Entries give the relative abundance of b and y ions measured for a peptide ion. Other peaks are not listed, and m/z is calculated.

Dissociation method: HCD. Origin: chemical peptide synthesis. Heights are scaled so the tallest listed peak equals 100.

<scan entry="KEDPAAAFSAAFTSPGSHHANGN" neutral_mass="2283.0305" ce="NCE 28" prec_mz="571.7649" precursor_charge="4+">
<mzs>133.0608 190.0822 217.0982 258.1448 304.1252 342.1716 373.1718 445.6968 459.2218 470.2245 489.2128 512.2212 539.7367 541.2617 612.2988 613.2709 648.7894 683.3359 727.8240 830.4043 890.3864 917.4363 977.4184 1078.4661 1078.4750</mzs>
<intensities>100 6 15 5 5 12 17 35 6 7 18 6 14 21 67 25 14 93 11 22 34 9 14 14 14</intensities>
<annotation>"y1" "y2" "y6^3" "b2" "y3" "b7^2" "b3" "y9^2" "b9^2" "b4" "y10^2" "y5" "y11^2" "b5" "b6" "y12^2" "y13^2" "b7" "y15^2" "b8" "y9" "b9" "y10" "y11" "y22^2"</annotation>
</scan>

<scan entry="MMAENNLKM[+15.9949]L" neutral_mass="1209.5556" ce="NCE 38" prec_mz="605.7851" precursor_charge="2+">
<mzs>132.1019 263.0883 279.1373 334.1254 407.2323 463.1679 520.3163 634.3593 748.4022 804.3379 877.4448 948.4819 1079.5223</mzs>
<intensities>8 100 54 32 79 5 14 9 15 4 5 18 4</intensities>
<annotation>"y1" "b2" "y2" "b3" "y3" "b4" "y4" "y5" "y6" "b7" "y7" "y8" "y9"</annotation>
</scan>

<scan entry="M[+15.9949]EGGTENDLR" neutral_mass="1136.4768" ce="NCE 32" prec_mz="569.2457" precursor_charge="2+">
<mzs>175.1190 277.0853 288.2030 334.1067 374.1852 391.1282 403.2299 517.2729 646.3155 747.3632 804.3846 850.2883 861.4061 990.4487</mzs>
<intensities>11 27 67 9 1 2 6 19 21 12 25 3 100 17</intensities>
<annotation>"y1" "b2" "y2" "b3" "y6^2" "b4" "y3" "y4" "y5" "y6" "y7" "b8" "y8" "y9"</annotation>
</scan>

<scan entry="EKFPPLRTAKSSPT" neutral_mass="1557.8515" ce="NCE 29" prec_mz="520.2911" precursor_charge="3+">
<mzs>120.0655 217.1183 258.1448 391.1823 405.2133 424.2352 480.7773 519.2773 529.3036 577.8300 651.3643 671.8775 691.3621 720.4039 1040.5887 1057.6000</mzs>
<intensities>2 19 4 1 12 1 1 1 19 100 58 2 1 1 1 6</intensities>
<annotation>"y1" "y2" "b2" "y4" "b3" "y8^2" "y9^2" "y5" "y10^2" "y11^2" "y12^2" "b12^2" "y7" "b13^2" "b9" "y10"</annotation>
</scan>

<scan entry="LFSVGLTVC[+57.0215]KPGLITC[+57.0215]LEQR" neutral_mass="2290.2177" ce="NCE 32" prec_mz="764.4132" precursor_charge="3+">
<mzs>175.1190 261.1598 303.1775 348.1918 432.2201 504.2816 545.3042 593.8161 657.8635 705.3348 737.8789 787.4131 806.3825 837.9370 894.4789 919.4666 922.9897 972.5239 1016.0399 1032.5507 1089.5721 1089.5741 1186.6249 1314.7198 1474.7505 1573.8188</mzs>
<intensities>8 38 14 28 3 3 5 8 11 8 14 10 22 29 9 11 54 13 31 2 12 12 100 11 12 3</intensities>
<annotation>"y1" "b2" "y2" "b3" "y3" "b5" "y4" "y10^2" "y11^2" "y5" "y12^2" "y13^2" "y6" "y14^2" "y15^2" "y7" "y16^2" "y17^2" "y18^2" "y8" "y9" "y19^2" "y10" "y11" "y12" "y13"</annotation>
</scan>